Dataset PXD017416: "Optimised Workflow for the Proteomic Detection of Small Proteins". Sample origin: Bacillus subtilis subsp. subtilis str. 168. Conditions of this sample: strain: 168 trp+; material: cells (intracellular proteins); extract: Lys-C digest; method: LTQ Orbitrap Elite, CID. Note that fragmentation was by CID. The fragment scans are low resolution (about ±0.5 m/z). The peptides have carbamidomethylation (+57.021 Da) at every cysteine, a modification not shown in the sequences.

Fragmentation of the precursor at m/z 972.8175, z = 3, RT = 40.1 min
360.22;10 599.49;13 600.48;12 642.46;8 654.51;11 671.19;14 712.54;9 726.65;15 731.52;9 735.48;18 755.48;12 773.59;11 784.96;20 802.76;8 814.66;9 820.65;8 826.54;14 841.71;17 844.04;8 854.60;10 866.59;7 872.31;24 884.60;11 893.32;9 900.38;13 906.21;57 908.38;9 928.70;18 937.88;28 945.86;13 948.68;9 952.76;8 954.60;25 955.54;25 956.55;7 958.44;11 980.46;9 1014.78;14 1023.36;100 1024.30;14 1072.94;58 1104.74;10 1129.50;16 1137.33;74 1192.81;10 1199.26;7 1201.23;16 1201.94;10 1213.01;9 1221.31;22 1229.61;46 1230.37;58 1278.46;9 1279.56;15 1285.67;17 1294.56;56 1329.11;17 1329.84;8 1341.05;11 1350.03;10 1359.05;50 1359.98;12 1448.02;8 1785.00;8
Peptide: SLEEGQEVSFEIVEGN(+0.98)RGPQASNVVKL 0.45; SLEEGQEVSFEIVEGNRGPQASN(+0.98)VVKL 0.25; SLEEGQEVSFEIVEGNRGPQ(+0.98)ASNVVKL 0.15; something else 0.15
Positional isomers that this scan does not fully resolve.
From protein: Cold shock protein CspD (cspD, P51777); Residues: 40-66; Measured neutral mass: 2915.431 Da
Peak labels, assuming the first: {"671.19": "y13²⁺", "735.48": "y14²⁺", "784.96": "y15²⁺", "841.71": "y16²⁺", "906.21": "y17²⁺", "1023.36": "y19²⁺", "1072.94": "y20²⁺", "1137.33": "y21²⁺", "1201.23": "y22²⁺", "1229.61": "y23²⁺", "1294.56": "y24²⁺", "1359.05": "y25²⁺", "872.31": "b8", "952.76": "b17²⁺", "1129.50": "b21²⁺", "1279.56": "b24²⁺", "1329.11": "b25²⁺"}